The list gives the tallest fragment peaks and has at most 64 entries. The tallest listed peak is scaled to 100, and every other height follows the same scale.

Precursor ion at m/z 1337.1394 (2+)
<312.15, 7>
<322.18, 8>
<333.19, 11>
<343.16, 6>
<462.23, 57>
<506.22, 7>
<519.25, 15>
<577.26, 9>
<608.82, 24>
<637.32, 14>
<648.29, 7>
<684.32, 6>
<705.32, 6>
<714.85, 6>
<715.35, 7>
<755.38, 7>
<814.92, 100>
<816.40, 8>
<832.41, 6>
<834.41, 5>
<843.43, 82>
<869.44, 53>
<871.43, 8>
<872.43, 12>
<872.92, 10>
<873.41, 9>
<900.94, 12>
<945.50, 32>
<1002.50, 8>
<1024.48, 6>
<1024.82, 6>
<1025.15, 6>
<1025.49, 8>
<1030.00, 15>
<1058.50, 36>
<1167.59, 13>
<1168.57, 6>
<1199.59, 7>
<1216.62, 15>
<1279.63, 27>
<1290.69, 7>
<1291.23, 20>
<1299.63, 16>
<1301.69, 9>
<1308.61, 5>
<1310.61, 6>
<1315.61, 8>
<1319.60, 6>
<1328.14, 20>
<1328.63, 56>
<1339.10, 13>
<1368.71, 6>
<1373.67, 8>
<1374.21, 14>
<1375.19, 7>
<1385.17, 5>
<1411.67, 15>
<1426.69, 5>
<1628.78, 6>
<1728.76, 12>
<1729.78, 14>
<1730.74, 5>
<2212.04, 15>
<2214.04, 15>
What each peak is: 814.92 (y15++) | 462.23 (y4) | 1328.63 (p-NH3++) | 1058.50 (y18++) | 945.50 (y9) | 1279.63 (y22++) | 608.82 (y11++) | 1328.14 (p-H2O++) | 1411.67 (y13-NH3) | 2212.04 (b19) | 1216.62 (y11) | 900.94 (y16++) | 1728.76 (b14) | 333.19 (y3) | 577.26 (y5) | 873.41 (b7) | 312.15 (b3-H2O) | 648.29 (y6) | 715.35 (y13++ isotope) | 1199.59 (y11-NH3) | 714.85 (y13++) | 832.41 (y8)
Likeliest peptide: DTILDWED(+57.02)SLPDRDLALADEASR, probability 0.60 or DTILDWE(+57.02)DSLPDRDLALADEASR, probability 0.10 or anything else, probability 0.30
The doubt is over which residue is modified.
Measured neutral mass: 2672.264 Da

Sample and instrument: The sample is from Homo sapiens. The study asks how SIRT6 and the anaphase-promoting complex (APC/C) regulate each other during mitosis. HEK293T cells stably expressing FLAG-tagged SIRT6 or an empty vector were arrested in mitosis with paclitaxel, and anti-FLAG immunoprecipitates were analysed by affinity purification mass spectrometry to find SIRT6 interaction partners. Sample details: strain: HEK293T; material: cells; treatment: paclitaxel (mitotic arrest); time: mitosis; medium: DMEM with 10% fetal bovine serum; extract: anti-FLAG immunoprecipitation, in-gel digest. The peptides come from proteins digested with trypsin. For these measurements the instrument was Q Exactive HF and fragmentation was done by HCD.